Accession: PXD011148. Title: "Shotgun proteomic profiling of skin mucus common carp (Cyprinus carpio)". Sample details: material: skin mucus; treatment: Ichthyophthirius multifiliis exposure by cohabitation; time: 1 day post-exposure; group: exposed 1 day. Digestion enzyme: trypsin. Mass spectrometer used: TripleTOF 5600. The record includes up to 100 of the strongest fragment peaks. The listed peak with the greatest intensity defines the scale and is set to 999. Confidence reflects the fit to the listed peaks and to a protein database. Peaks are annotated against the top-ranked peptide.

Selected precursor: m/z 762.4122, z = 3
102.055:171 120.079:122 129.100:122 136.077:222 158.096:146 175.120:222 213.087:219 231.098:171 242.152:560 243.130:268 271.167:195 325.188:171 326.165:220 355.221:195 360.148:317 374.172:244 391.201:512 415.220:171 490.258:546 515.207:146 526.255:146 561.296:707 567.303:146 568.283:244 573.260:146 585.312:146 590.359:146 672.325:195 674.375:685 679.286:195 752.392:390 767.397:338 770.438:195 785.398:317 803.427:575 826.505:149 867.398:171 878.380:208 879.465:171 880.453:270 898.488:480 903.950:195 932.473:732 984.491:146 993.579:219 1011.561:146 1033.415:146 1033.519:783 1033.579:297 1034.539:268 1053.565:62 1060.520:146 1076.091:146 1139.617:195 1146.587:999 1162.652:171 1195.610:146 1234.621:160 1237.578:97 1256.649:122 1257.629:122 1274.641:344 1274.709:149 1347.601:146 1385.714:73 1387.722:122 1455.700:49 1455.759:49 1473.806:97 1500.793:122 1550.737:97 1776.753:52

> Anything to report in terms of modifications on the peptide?
No, there is none to report.

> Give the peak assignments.
Imm-E 102.055 | y1 175.120 | int TE-H2O 213.087 | int TE 231.098 | b2 242.152 | b3-H2O 325.188 | b3-NH3 326.165 | y3-NH3 374.172 | y3 391.201 | y4 490.258 | y5 561.296 | b5-H2O 567.303 | b5-NH3 568.283 | b5 585.312 | y6 674.375 | b7-H2O 767.397 | b7 785.398 | y7 803.427 | b8 898.488 | y8 932.473 | b9-H2O 993.579 | b9 1011.561 | y9 1033.519 | b10 1139.617 | y10 1146.587 | y11-H2O 1256.649 | y11-NH3 1257.629 | y11 1274.641 | y12 1387.722 | y13 1500.793

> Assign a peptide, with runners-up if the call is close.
{"LQTLEAELLQLTEELAVSER": "99%"}

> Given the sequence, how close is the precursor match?
Calculated m/z: 762.4127; error: -0.6 ppm.

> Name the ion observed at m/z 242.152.
The ion observed at m/z 242.152 is b2. It represents the first 2 residues (LQ), charge 1+.

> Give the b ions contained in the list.
b2, b5, b7, b8, b9 and b10.